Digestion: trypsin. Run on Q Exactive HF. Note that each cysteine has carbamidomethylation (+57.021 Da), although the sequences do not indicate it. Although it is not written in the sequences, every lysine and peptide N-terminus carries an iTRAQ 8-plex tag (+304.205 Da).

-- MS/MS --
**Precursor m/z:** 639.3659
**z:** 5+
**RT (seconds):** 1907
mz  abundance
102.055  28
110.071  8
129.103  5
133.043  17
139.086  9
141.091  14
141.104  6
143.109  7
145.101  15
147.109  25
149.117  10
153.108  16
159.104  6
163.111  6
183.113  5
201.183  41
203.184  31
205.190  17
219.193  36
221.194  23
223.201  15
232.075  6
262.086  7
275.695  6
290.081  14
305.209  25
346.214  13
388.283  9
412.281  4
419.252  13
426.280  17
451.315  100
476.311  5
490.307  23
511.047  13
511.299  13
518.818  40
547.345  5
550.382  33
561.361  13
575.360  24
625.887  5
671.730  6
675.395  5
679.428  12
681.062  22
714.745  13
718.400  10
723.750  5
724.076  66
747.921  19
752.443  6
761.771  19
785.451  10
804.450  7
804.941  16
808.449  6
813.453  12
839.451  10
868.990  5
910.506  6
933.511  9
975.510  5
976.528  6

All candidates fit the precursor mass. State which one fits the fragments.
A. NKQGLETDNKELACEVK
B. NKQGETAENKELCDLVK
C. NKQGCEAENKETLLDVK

A

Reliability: 99%
Peaks accounted for: 451.315: y1; 724.076: b11+++; 518.818: b4++; 550.382: y2; 102.055: imm E; 305.209: tag ion; 575.360: b5++; 490.307: b3++; 681.062: b10+++; 747.921: b8++; 761.771: b12+++; 426.280: b2++; 133.043: imm C(cam); 804.941: b9++; 290.081: internal-CE; 419.252: b1; 561.361: internal-KQ; 679.428: y3; 785.451: b13+++; 839.451: y4; 262.086: internal-CE-CO; 232.075: internal-AC; 275.695: y2++; 547.345: internal-NK